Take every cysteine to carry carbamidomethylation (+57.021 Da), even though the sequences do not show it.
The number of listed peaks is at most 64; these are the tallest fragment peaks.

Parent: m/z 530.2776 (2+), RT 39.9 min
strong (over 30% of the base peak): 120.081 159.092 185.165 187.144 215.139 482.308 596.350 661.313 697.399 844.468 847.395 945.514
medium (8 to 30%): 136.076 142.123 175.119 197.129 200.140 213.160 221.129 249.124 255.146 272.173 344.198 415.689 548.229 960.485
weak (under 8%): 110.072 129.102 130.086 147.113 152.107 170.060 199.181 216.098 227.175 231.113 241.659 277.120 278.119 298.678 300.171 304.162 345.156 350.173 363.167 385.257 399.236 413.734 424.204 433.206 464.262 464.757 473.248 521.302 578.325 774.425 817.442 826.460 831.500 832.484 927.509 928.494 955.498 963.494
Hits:
  VLWLDEER, probability 99%
PTMs: none
Elemental formula: C48H74N12O15
Mass error: +0.9 ppm
Intensity explained: 27%
Stretches of unproven order: none
Matched peaks: 159.092 Imm-W, 175.119 y1, 185.165 a2, 213.160 b2, 304.162 y2, 399.236 b3, 415.689 y6-NH3++, 424.204 y6++, 433.206 y3, 548.229 y4, 661.313 y5, 847.395 y6, 960.485 y7
Probable second peptide in the scan: ITFTNPLPR, 2+, precursor 529.80. Ions: 215.139 b2, 272.173 y2, 385.257 y3, 482.308 y4, 596.350 y5, 697.399 y6, 844.468 y7, 945.514 y8

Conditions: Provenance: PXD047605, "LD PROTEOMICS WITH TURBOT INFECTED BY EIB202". In terms of species, the sample is from Scophthalmus maximus. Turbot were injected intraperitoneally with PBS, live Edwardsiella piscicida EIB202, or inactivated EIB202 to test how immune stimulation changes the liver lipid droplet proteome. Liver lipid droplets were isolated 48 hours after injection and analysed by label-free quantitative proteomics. Proteins were digested with trypsin. Which instrument and fragmentation? Q Exactive HF and HCD.